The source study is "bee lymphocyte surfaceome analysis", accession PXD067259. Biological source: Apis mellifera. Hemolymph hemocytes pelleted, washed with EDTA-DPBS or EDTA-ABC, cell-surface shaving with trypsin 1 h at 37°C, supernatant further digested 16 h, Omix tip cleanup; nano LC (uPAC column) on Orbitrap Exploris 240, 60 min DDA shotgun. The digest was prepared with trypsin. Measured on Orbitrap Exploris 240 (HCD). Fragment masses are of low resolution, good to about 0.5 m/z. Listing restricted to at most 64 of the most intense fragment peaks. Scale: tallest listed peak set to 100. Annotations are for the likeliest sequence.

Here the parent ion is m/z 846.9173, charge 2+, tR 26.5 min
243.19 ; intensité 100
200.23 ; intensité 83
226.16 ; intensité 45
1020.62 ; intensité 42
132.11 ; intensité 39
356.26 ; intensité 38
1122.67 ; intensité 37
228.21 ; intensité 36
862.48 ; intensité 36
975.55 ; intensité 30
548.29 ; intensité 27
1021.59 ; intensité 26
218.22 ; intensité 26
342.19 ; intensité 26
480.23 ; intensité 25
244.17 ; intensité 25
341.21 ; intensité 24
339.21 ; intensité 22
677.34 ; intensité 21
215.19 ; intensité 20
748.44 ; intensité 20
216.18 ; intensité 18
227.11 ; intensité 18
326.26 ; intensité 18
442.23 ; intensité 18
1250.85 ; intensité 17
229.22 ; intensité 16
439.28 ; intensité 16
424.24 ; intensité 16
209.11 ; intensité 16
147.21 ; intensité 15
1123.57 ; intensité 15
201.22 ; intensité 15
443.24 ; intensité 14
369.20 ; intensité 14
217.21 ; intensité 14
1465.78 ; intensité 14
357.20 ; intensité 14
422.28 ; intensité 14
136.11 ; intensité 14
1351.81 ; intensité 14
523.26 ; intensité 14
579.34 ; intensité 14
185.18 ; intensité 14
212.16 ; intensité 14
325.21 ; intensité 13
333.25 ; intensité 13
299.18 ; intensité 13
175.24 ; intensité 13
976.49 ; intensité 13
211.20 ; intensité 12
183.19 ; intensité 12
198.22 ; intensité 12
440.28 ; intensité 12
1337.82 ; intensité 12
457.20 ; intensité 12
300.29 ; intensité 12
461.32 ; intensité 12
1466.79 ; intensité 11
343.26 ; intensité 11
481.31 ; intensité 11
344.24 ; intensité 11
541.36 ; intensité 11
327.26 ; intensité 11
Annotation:
mz,ion
200.23,a(2)
1122.67,y(11)
228.21,b(2)
862.48,y(9)
975.55,y(10)
548.29,y(6)
342.19,b(3)
677.34,y(7)
748.44,y(8)
1123.57,y(11) 13C
443.24,b(4)
1465.78,y(14)
1351.81,y(13)
325.21,b(3)-NH3
175.24,y(1)
976.49,y(10) 13C
211.20,b(2)-NH3
461.32,y(5)
1466.79,y(14) 13C
Suggested sequence: NINTQFLNAESGGATR [almost certain, 99%]
Mods: none
Molecular formula: C70H113N23O26
Precursor error: -1.6 ppm
Intensity explained: 33%
From protein: Uncharacterized protein LOC552728 (LOC552728, A0A7M7MPW4)
Protein positions: 66-81
Organism: Apis mellifera
Stretches of unproven order: N1-I2, G12-T15